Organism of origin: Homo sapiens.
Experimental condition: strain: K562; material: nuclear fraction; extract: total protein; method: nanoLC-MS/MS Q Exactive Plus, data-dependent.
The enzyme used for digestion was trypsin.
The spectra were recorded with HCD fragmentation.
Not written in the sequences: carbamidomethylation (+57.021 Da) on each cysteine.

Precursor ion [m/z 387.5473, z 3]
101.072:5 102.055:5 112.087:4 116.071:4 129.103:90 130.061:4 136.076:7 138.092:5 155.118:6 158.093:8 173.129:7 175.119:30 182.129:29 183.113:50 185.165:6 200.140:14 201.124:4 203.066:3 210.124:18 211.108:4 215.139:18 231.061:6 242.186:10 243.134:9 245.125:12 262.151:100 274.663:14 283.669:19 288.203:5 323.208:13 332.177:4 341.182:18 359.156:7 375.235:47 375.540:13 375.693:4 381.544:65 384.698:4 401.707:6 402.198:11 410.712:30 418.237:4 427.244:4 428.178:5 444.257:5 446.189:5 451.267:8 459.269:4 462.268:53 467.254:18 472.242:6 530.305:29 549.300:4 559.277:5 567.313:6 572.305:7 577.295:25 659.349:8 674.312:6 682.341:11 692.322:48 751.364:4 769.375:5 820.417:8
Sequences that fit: {"QVLKDDSLSR": "secure, 99%"}
Calculated mass: 1159.6197 Da | Share of listed intensity explained: 69% | Source protein: Inner nuclear membrane protein Man1 (LEMD3, Q9Y2U8) | Residues: 274-283 | Protein's organism: Homo sapiens | Precursor neutral mass: 1159.620 Da | Order taken from the database: Q1-V2
Labelled peaks: 101.072 is a(1), 112.087 is imm R-NH3, 158.093 is y(1)-NH3, 173.129 is internal SL-CO, 175.119 is y(1), 183.113 is internal SL-H2O, 200.140 is a(2), 201.124 is internal SL, 203.066 is internal DS, 210.124 is b(2)-H2O, 211.108 is b(2)-NH3, 231.061 is internal DD, 242.186 is internal LK, 245.125 is y(2)-NH3, 262.151 is y(2), 283.669 is b(5)-H2O++, 323.208 is b(3)-H2O, 341.182 is b(6)-H2O++, 359.156 is internal KDD, 375.235 is y(3), 381.544 is parent-H2O+++, 384.698 is b(7)-H2O++, 401.707 is y(7)-H2O++, 402.198 is y(7)-NH3++, 410.712 is y(7)++, 444.257 is y(4)-H2O, 446.189 is internal KDDS, 462.268 is y(4), 467.254 is y(8)++, 472.242 is internal LKDD, 567.313 is b(5)-NH3, 577.295 is y(5), 674.312 is y(6)-H2O, 682.341 is b(6)-NH3, 692.322 is y(6), 769.375 is b(7)-NH3, 820.417 is y(7)